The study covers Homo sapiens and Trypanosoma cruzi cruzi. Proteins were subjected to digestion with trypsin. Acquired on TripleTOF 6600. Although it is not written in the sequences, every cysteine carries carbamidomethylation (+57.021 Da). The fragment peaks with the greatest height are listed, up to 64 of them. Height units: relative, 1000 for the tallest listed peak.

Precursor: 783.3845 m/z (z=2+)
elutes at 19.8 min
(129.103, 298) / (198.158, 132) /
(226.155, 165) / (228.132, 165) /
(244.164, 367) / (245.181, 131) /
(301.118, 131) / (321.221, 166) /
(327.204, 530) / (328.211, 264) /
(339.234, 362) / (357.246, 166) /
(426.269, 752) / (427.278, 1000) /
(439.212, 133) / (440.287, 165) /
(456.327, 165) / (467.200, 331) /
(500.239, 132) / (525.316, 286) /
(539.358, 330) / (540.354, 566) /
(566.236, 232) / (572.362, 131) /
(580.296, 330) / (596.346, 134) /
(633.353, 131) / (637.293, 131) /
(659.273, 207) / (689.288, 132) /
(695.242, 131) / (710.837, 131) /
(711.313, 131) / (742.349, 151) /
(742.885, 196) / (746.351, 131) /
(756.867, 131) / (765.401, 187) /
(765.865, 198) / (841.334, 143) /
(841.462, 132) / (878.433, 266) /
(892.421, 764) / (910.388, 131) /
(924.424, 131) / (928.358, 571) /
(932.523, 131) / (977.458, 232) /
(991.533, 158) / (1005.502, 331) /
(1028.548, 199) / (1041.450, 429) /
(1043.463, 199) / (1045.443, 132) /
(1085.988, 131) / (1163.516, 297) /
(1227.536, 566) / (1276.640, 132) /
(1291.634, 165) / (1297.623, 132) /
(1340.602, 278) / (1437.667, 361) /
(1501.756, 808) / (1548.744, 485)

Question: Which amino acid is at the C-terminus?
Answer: R, that is, arginine.

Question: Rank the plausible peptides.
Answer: KPIWLSQM(ox)SCSGR, probability 0.99

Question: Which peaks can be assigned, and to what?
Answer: 198.158 -> a2; 226.155 -> b2; 339.234 -> b3; 525.316 -> b4; 566.236 -> y5; 841.334 -> y7; 928.358 -> y8; 1041.450 -> y9; 1227.536 -> y10; 1340.602 -> y11; 1437.667 -> y12

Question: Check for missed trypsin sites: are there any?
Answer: No missed cleavages.

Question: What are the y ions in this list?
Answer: y5, y7, y8, y9, y10, y11 and y12.

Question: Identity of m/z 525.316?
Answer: m/z 525.316 represents b4, namely the first 4 residues (KPIW), charge 1+.

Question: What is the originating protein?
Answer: CD5 antigen-like (CD5L, O43866, Homo sapiens), residues 199 to 211.